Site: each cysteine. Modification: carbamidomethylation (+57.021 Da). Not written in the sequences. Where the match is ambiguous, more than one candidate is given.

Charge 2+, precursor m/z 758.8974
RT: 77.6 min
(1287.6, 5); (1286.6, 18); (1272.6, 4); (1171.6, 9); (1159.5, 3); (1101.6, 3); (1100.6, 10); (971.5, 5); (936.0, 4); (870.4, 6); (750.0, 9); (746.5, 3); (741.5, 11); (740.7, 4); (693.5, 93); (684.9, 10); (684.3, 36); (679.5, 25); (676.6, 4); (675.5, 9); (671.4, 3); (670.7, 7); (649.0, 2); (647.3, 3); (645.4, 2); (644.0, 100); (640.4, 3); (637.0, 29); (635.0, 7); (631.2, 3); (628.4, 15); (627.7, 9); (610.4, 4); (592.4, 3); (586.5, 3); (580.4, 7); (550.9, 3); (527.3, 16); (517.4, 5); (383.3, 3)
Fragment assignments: 647.3 (y6), 383.3 (b3 +ILR), 527.3 (b5 +GS), 640.4 (b6 +L), 870.4 (b8 +DD), 971.5 (b9 +T), 1100.6 (b10 +E), 1171.6 (b11 +A), 1286.6 (b12 +D), 644.0 (b12++), 1272.6 (y12-H2O), 637.0 (y12-H2O++), 684.3 (b13-H2O++), 693.5 (b13++ or y13-H2O++), 750.0 (precursor-H2O++), 1101.6 (b10 isotope), 1287.6 (b12 isotope)
Peptide: ILRGSLDDTEADVL [confident]
Modifications: none
Molecular formula: C64H109N17O25
Calculated mass: 1515.7781 Da
Cleavages seen: 8 of 13
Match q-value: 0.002
From protein: Glutathione hydrolase 6 (GGT6, Q6P531)
Protein positions: 403-416
Taxon: Homo sapiens
Residues the ladder does not order: I1-R3, G4-S5, V13-L14

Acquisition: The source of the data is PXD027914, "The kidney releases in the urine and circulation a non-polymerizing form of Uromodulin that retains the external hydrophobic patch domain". Sampled organism(s): Homo sapiens. Sample conditions: method: Orbitrap Fusion Lumos, chymotrypsin digest, CID. The digesting enzyme was chymotrypsin. Frag. method: CID. Fragment m/z values are accurate only to about 0.5.